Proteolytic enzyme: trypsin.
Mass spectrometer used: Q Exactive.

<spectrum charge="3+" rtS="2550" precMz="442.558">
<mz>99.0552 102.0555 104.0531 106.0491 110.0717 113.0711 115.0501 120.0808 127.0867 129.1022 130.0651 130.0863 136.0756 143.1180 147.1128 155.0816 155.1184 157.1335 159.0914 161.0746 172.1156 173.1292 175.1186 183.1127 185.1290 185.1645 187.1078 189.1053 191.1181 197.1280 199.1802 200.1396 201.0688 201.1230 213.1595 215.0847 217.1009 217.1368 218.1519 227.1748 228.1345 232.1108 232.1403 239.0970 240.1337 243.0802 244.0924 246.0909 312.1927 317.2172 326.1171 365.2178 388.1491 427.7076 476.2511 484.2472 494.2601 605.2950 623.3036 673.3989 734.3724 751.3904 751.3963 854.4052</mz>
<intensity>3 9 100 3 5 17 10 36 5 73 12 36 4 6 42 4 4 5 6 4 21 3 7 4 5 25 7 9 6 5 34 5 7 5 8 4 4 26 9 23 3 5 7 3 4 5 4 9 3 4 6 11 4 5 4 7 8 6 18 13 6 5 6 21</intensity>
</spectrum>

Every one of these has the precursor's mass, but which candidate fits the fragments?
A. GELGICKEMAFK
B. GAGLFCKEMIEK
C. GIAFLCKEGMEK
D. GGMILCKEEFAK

The answer is GGMILCKEEFAK, option D.

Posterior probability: 99%
Matched peaks:
102.0555,Imm-E
104.0531,Imm-M
115.0501,b2
120.0808,Imm-F
129.1022,y1-H2O
130.0863,y1-NH3
147.1128,y1
183.1127,y3++
189.1053,internal LC-CO
199.1802,internal IL-CO
200.1396,y2-H2O
201.1230,y2-NH3
217.1009,internal LC
218.1519,y2
227.1748,internal IL
232.1108,internal CK
246.0909,b3
365.2178,y3
427.7076,y7++
476.2511,y4-H2O
484.2472,y8++
494.2601,y4
605.2950,y5-H2O
623.3036,y5
734.3724,y6-NH3
751.3963,y6
854.4052,y7